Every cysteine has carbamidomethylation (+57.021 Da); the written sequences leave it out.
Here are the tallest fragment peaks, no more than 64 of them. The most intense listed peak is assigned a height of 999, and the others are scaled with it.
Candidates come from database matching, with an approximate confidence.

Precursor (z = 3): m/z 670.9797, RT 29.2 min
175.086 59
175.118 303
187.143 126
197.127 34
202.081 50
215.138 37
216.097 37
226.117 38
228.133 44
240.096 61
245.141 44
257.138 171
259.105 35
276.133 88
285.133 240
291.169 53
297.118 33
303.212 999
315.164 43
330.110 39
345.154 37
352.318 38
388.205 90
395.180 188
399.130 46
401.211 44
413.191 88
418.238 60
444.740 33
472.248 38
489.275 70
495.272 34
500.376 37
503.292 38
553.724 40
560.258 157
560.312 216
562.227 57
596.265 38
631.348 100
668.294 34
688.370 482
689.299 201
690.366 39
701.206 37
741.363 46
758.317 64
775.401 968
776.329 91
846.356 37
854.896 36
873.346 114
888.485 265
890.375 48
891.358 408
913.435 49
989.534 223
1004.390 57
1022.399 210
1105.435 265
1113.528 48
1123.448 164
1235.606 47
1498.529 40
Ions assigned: 303.212: y2, 775.401: y8, 688.370: y7, 891.358: b7, 175.118: y1, 888.485: y9, 1105.435: b9-H2O, 285.133: b2, 989.534: y10, 560.312: y5, 1022.399: b8, 689.299: b5, 395.180: b3-H2O, 257.138: a2, 1123.448: b9, 560.258: b4, 187.143: internal TL-CO, 873.346: b7-H2O, 631.348: y6, 776.329: b6, 388.205: y8(2+), 276.133: internal FQ, 413.191: b3, 489.275: y4, 758.317: b6-H2O, 418.238: y3, 562.227: b9(2+), 1004.390: b8-H2O, 1235.606: y12, 401.211: y3-NH3, 245.141: y4(2+), 315.164: internal ADK, 472.248: y4-NH3, 345.154: b5(2+), 846.356: b16-NH3(2+), 215.138: internal TL, 216.097: internal SGA, 854.896: y16-H2O(2+), 197.127: internal TL-H2O, 495.272: y10(2+)
Best hit: HFQFESN(+0.98)MTLSGAAADKR [0.99]
Modifications: deamidation on N7; Formula: C86H131N25O29S; Theoretical neutral mass: 2009.9265 Da; Error: -4.6 ppm; Matched intensity: 87%; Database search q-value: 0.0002; Source protein: 4Fe-4S ferredoxin, iron-sulfur binding domain protein (Fjoh_1635, A5FJF2); Protein positions: 279-296; Species: Flavobacterium johnsoniae

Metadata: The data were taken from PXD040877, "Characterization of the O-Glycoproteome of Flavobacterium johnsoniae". The sample derives from Flavobacterium johnsoniae UW101. Sample details: strain: UW101; material: soluble fraction; extract: SDS-PAGE gel bands, trypsin digest. Protease: trypsin. Instrument of acquisition: Orbitrap Fusion Lumos.